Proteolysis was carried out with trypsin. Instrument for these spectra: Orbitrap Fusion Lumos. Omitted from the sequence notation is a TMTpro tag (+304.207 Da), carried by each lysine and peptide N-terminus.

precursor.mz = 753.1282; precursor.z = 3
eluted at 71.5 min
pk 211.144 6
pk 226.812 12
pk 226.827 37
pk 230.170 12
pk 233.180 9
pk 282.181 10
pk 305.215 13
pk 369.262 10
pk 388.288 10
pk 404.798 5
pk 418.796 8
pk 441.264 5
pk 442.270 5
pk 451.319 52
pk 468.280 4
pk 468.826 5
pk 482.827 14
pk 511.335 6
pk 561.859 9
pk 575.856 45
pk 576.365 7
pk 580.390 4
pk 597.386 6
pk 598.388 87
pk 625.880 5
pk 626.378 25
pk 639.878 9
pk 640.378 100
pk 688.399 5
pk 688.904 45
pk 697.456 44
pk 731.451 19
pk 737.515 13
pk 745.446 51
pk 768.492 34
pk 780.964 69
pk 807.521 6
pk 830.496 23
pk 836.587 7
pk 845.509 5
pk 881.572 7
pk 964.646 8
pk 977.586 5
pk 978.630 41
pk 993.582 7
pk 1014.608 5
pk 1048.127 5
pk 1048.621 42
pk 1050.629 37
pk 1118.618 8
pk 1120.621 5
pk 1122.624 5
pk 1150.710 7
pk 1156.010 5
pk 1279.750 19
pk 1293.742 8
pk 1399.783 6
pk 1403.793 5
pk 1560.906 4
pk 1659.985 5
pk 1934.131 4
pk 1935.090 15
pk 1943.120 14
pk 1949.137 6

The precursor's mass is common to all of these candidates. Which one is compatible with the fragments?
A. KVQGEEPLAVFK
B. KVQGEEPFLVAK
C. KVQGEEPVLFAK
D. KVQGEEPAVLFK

The answer is A.

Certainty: 99%
Labelled peaks: 451.32 = y1, 598.39 = y2, 697.46 = y3, 768.49 = y4, 881.57 = y5, 978.63 = y6, 1293.74 = y9, 737.52 = b1, 369.26 = b1^2+, 836.59 = b2, 418.80 = b2^2+, 964.65 = b3, 482.83 = b3^2+, 511.34 = b4^2+, 1150.71 = b5, 575.86 = b5^2+, 1279.75 = b6, 640.38 = b6^2+, 688.90 = b7^2+, 745.45 = b8^2+, 780.96 = b9^2+, 1659.99 = b10, 830.50 = b10^2+, 1403.79 = y10-H2O, 211.14 = int(PL), 282.18 = int(PLA), 305.22 = cleaved tag